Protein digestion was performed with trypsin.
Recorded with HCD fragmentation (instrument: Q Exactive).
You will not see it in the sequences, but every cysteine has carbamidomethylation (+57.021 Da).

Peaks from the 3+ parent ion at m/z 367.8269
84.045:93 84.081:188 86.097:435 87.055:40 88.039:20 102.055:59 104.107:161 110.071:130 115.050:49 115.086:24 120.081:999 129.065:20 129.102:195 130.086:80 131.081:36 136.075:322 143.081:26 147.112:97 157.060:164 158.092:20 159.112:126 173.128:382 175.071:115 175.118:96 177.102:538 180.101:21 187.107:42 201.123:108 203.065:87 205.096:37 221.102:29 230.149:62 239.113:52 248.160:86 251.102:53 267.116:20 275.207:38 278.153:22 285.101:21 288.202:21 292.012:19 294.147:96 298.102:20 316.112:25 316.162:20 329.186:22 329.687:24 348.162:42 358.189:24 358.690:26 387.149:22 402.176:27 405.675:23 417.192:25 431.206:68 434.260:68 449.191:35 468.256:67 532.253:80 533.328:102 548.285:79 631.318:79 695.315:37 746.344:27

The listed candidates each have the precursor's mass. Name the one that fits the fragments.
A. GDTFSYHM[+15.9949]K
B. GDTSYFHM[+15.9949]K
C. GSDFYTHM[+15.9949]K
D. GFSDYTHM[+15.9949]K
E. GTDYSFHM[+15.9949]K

Best fit: D
Number of matched b and y ions: 3 for A, 3 for B, 6 for C, 9 for D and 3 for E.

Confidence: very strong, 99%
Explained peaks:
immonium K-NH3: 84.081
immonium D: 88.039
immonium H: 110.071
immonium F: 120.081
y1-H2O: 129.102
y1-NH3: 130.086
immonium Y: 136.075
y1: 147.112
SD-CO internal: 175.071
a2: 177.102
SD internal: 203.065
b2: 205.096
TH-H2O internal: 221.102
y2-CH4SO: 230.149
TH internal: 239.113
HM[+15.9949] internal: 285.101
y2: 294.147
y5-CH4SO²⁺: 316.162
y5²⁺: 348.162
YTH internal: 402.176
y6²⁺: 405.675
y7-CH4SO²⁺: 417.192
y3: 431.206
y7²⁺: 449.191
y4-CH4SO: 468.256
y4: 532.253
y5-CH4SO: 631.318
y5: 695.315
y6-CH4SO: 746.344